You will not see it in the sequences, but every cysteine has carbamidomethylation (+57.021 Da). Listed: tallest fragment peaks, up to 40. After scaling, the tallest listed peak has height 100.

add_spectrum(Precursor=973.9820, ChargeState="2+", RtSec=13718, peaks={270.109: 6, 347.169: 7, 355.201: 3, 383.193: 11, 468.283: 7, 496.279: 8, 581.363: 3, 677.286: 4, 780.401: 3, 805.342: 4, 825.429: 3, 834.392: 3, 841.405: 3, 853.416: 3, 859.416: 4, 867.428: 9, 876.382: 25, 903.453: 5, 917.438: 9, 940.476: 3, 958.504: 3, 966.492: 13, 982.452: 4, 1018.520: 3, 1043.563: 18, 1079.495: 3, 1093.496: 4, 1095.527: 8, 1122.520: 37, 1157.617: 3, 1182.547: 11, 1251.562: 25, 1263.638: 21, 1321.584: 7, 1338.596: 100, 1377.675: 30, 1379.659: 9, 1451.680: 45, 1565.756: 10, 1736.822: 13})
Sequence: LPGDLLSEFVAQQSDGDR
ID confidence: confident
PTMs: none
Formula: C83H131N23O31
Bonds covered: 11 of 17
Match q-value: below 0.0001
Source protein: WD domain, G-beta repeat-containing protein (BN1205_096360, B6K8S4)
Location: 135-152
Observed mass: 1945.949 Da
Peak annotations:
1338.596 → y12
1451.680 → y13
1122.520 → y10
876.382 → y8
1251.562 → y11
1736.822 → y16
383.193 → b4
917.438 → y17²⁺
496.279 → b5
468.283 → a5
347.169 → y3
270.109 → internal PGD
805.342 → y7
677.286 → y6
355.201 → a4

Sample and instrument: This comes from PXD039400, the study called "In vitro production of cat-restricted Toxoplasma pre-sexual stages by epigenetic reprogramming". Species listed for the study: Homo sapiens and Toxoplasma gondii RH. The sample: strain: RH AP2XII-1 mAID / AP2XI-2 mAID; material: infected human foreskin fibroblast cells; genotype: AP2XII-1 and AP2XI-2 conditional double knockdown (auxin-inducible degron); treatment: indole-3-acetic acid (AP2 depletion); time: 48 h; medium: DMEM with 10% fetal bovine serum. Digestion of the proteins employed trypsin. Tandem mass spectra were obtained on Q Exactive HF.